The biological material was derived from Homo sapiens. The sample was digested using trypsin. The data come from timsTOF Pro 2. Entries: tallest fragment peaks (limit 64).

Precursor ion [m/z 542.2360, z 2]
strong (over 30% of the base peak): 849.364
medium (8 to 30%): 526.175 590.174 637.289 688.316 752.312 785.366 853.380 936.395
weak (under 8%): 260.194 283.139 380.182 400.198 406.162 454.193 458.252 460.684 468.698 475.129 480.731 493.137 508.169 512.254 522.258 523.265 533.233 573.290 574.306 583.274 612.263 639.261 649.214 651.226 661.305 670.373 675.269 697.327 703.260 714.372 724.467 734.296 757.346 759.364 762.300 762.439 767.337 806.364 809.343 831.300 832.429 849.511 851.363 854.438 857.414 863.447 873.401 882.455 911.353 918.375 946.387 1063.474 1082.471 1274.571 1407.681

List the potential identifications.
FSPDDM(ox)DLK, almost certain

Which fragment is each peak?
{"y2": 260.194, "y8^2": 468.698, "y4": 522.258, "p-18^2": 533.233, "y5-64": 573.290, "PDDM(ox)D internal": 590.174, "y5": 637.289, "y6-64": 688.316, "PDDM(ox)DL internal": 703.260, "y6-18": 734.296, "y6": 752.312, "y7-64": 785.366, "y7": 849.364, "y8": 936.395}

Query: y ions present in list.
y2, y4, y5, y6, y7 and y8.